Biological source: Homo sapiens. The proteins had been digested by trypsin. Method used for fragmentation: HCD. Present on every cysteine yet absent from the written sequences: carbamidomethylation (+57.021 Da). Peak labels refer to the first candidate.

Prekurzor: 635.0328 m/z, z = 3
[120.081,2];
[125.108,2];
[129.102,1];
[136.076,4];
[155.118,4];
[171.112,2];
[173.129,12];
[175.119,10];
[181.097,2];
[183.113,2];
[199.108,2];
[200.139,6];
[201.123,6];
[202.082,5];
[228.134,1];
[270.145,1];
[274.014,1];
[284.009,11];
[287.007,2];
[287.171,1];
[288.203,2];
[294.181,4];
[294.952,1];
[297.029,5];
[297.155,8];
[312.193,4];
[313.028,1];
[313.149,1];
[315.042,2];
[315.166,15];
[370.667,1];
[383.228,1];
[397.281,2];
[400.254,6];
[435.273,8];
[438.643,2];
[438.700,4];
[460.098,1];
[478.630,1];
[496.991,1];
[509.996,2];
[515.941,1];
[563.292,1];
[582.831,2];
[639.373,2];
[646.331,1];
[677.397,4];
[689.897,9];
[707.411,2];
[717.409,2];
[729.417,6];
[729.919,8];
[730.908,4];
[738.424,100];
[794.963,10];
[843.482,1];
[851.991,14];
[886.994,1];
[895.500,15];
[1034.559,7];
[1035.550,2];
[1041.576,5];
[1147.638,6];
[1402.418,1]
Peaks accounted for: 120.081 (immonium F), 171.112 (PT-CO internal), 173.129 (a2), 175.119 (y1), 181.097 (PT-H2O internal), 183.113 (b2-H2O), 199.108 (PT internal), 200.139 (NL-CO internal), 201.123 (b2), 202.082 (SN internal), 228.134 (NL internal), 287.171 (a3), 288.203 (y2), 294.181 (LPT-H2O internal), 297.155 (b3-H2O), 312.193 (LPT internal), 315.166 (b3), 435.273 (y3), 582.831 (y9++), 639.373 (y10++), 677.397 (y5), 689.897 (y11++), 729.417 (y12-H2O++), 729.919 (y12-H2O++ M+1), 738.424 (y12++), 794.963 (y13++), 843.482 (y14-NH3++), 851.991 (y14++), 886.994 (y15-NH3++), 895.500 (y15++), 1147.638 (y9-NH3)
Match: LSNLPTLISMRLEFLR [secure, 99%]
Mods: none
Formula: C86H147N23O23S
Share of listed intensity explained: 76%
Backbone bonds with an ion: 11 of 15
Protein: Dedicator of cytokinesis protein 8 (DOCK8, Q8NF50)
Species: Homo sapiens
Neutral mass: 1902.077 Da
Order not shown by the fragments: I8-R11, L12-E13